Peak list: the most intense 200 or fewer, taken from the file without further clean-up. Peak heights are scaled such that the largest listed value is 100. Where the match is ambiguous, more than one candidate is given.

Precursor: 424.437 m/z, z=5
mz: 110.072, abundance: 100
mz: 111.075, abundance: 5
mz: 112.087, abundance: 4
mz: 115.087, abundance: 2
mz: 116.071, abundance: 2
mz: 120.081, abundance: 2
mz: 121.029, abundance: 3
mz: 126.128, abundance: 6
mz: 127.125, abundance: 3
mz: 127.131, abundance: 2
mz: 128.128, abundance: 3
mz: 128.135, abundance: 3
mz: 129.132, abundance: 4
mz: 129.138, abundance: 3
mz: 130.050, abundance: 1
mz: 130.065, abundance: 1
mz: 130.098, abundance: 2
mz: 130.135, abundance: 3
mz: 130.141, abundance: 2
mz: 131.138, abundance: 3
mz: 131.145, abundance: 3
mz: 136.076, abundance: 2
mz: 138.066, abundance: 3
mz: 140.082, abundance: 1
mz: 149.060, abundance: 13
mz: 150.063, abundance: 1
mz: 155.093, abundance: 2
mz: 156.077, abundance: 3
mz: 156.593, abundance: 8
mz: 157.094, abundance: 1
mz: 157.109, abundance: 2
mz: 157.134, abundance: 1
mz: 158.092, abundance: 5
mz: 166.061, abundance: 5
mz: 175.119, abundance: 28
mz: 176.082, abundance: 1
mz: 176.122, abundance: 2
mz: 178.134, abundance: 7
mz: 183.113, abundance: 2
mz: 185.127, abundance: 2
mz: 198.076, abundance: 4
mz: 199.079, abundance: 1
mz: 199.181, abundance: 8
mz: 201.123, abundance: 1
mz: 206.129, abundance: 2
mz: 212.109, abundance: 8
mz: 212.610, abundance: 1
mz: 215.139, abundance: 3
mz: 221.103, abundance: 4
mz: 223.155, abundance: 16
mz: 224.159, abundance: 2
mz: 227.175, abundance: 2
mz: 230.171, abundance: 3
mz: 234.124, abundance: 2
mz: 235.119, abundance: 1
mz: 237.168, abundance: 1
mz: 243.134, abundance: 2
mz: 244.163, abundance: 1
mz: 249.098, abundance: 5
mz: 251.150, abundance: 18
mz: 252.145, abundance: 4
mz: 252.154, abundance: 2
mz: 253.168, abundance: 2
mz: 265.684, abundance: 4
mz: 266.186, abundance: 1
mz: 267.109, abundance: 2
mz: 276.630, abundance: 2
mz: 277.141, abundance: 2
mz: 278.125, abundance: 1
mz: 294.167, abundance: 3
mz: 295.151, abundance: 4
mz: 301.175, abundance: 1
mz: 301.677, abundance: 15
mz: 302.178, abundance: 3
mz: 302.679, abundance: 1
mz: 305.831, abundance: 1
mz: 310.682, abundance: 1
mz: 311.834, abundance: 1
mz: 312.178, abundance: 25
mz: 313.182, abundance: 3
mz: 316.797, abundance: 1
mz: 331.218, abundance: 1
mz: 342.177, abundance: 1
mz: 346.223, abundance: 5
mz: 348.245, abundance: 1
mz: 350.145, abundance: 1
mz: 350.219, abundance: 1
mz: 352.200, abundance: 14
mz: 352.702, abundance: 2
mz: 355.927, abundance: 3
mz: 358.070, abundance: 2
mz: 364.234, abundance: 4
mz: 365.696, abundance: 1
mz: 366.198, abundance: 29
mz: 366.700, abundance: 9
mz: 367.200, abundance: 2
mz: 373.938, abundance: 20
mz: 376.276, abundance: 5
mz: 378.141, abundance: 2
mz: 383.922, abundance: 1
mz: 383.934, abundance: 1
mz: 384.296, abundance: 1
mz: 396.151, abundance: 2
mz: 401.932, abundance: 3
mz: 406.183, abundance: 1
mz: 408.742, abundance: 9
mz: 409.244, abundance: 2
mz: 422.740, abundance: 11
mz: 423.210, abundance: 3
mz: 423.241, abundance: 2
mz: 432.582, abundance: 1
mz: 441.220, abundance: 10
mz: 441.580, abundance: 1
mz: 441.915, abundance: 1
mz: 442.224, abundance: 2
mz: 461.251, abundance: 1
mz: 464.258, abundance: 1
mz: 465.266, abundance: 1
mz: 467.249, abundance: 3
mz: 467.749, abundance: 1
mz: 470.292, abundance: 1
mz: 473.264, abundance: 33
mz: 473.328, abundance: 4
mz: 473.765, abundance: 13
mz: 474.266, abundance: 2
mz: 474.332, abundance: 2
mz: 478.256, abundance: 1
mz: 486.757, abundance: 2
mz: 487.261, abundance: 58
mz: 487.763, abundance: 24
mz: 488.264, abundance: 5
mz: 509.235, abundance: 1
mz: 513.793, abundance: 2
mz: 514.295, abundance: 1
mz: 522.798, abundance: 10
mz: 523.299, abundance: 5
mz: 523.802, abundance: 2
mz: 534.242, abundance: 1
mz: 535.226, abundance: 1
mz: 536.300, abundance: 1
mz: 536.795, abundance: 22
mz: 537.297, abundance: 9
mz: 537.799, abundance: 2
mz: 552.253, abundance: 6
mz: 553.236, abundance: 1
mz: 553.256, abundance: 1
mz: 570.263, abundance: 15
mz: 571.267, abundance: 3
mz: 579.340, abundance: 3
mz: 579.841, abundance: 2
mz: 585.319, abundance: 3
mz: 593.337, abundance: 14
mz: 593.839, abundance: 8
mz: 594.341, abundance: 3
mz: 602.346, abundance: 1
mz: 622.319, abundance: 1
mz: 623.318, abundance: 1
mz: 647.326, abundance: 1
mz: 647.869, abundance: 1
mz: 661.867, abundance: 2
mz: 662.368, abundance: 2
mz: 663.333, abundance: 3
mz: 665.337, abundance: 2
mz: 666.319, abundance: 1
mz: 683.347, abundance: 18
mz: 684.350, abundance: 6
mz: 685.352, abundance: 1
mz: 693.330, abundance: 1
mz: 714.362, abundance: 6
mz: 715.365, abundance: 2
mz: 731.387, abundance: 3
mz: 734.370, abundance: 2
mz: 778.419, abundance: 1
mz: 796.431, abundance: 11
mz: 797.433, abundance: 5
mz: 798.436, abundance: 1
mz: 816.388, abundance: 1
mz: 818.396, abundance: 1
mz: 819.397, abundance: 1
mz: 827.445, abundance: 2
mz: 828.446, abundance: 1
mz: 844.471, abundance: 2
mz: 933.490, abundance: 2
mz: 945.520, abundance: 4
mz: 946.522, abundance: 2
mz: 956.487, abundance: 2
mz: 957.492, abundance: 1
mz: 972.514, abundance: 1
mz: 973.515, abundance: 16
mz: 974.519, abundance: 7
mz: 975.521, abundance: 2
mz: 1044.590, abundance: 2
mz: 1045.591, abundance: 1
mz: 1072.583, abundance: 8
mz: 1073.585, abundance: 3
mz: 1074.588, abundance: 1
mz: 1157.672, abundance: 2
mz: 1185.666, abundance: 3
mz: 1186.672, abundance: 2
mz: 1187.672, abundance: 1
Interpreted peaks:
175.119 → y1
312.178 → y2
156.593 → y2++
441.220 → y3
570.263 → y4
683.347 → y5
342.177 → y5++
796.431 → y6
933.490 → y7
467.249 → y7++
311.834 → y7+++
331.218 → b1
244.163 → b2++
602.346 → b3
301.677 → b3++
731.387 → b4
366.198 → b4++
844.471 → b5
422.740 → b5++
973.515 → b6
487.261 → b6++
1072.583 → b7
536.795 → b7++
1185.666 → b8
593.337 → b8++
661.867 → b9++
441.580 → b9+++
157.109 → y1-H2O
158.092 → y1-NH3
294.167 → y2-H2O
295.151 → y2-NH3
423.210 → y3-H2O
212.109 → y3-H2O++
552.253 → y4-H2O
553.236 → y4-NH3
276.630 → y4-H2O++
665.337 → y5-H2O
666.319 → y5-NH3
778.419 → y6-H2O
470.292 → b2-NH3
585.319 → b3-NH3
714.362 → b4-NH3
827.445 → b5-NH3
956.487 → b6-NH3
478.256 → b6-H2O++
945.520 → a6
1044.590 → a7
1157.672 → a8
199.181 → int LI-CO
215.139 → int EL-CO
223.155 → int IH-CO
227.175 → int LI
243.134 → int EL
249.098 → int EH-H2O
251.150 → int IH
267.109 → int EH
350.219 → int VIH
364.234 → int IHL
378.141 → int EEH-H2O
396.151 → int EEH
509.235 → int IEEH
110.072 → immonium H
112.087 → immonium R-NH3
230.171 → whole tag
126.128 → reporter ion
127.125 → reporter ion
127.131 → reporter ion
128.128 → reporter ion
128.135 → reporter ion
129.132 → reporter ion
129.138 → reporter ion
130.135 → reporter ion
130.141 → reporter ion
131.138 → reporter ion
131.145 → reporter ion
111.075 → immonium H isotope
157.094 → y2++ isotope
176.122 → y1 isotope
212.610 → y3-H2O++ isotope
224.159 → int IH-CO isotope
252.154 → int IH isotope
302.178 → b3++ isotope
302.679 → b3++ 2nd isotope
313.182 → y2 isotope
366.700 → b4++ isotope
367.200 → b4++ 2nd isotope
423.241 → b5++ isotope
441.915 → b9+++ isotope
442.224 → y3 isotope
467.749 → y7++ isotope
487.763 → b6++ isotope
488.264 → b6++ 2nd isotope
537.297 → b7++ isotope
537.799 → b7++ 2nd isotope
553.256 → y4-H2O isotope
571.267 → y4 isotope
593.839 → b8++ isotope
594.341 → b8++ 2nd isotope
662.368 → b9++ isotope
684.350 → y5 isotope
685.352 → y5 2nd isotope
715.365 → b4-NH3 isotope
797.433 → y6 isotope
798.436 → y6 2nd isotope
828.446 → b5-NH3 isotope
946.522 → a6 isotope
957.492 → b6-NH3 isotope
974.519 → b6 isotope
975.521 → b6 2nd isotope
1045.591 → a7 isotope
1073.585 → b7 isotope
1074.588 → b7 2nd isotope
1186.672 → b8 isotope
1187.672 → b8 2nd isotope
Peptide call: (tmt)-TRDELEVIHLIEEHR
Certainty: 0.99
Modified residues: a TMT 6/10/11-plex tag on the N-terminus
Explained intensity: 73%
Bonds covered: 14 of 14
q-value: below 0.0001
Taxon: Homo sapiens

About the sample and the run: Species: Homo sapiens. Protease for the digest: trypsin. Instrument = Q Exactive HF; fragmentation = HCD.